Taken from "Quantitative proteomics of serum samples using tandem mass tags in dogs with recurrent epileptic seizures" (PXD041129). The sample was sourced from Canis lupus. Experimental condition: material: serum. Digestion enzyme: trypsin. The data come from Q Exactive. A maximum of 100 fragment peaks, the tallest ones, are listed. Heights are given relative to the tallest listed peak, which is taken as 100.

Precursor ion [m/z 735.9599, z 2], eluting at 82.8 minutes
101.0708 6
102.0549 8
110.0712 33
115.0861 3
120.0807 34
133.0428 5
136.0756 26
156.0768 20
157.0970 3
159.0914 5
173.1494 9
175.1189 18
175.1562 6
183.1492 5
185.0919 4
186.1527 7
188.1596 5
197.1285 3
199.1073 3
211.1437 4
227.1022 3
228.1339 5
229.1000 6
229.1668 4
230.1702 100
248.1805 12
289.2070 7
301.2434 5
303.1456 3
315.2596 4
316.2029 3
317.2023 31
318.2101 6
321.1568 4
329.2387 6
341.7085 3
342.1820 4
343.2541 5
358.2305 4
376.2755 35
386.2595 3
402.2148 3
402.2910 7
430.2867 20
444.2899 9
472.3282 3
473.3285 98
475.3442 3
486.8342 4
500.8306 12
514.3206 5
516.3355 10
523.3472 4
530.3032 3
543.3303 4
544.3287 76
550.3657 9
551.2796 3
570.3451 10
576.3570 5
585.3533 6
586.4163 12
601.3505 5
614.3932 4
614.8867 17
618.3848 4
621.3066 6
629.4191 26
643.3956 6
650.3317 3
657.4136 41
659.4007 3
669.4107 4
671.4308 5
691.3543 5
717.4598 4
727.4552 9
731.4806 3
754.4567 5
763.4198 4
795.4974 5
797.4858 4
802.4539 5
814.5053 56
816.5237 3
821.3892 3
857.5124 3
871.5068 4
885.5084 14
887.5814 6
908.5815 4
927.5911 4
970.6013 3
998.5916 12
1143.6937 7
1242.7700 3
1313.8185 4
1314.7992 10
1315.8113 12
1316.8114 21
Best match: [TMT6plex]-SLNIPMLPK[TMT6plex]
Confidence in the match: 99%
Modifications: a TMT 6/10/11-plex tag on the N-terminus and a TMT 6/10/11-plex tag on K9
Formula: C62[13C]8H121N13[15N]2O16S
Precursor error: +0.5 ppm
Backbone bonds with an ion: 8 of 8
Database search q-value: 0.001
Protein match: Apolipoprotein B (APOB, A0A8I3S4D1)
Precursor neutral mass: 1469.905 Da
Order not fixed by the main ion series: none
Fragment annotation: internal IP-CO 183.1492; internal IP 211.1437; internal LN 228.1339; internal PM 229.1000; whole tag 230.1702; a1 289.2070; b1 317.2023; internal IPM 342.1820; y1 376.2755; a2 402.2910; b2 430.2867; y2 473.3285; a3 516.3355; b3 544.3287; y3 586.4163; a4 629.4191; b4 657.4136; y4 717.4598; y5-NH3 797.4858; y5 814.5053; a6 857.5124; b6 885.5084; y6 927.5911; a7 970.6013; b7 998.5916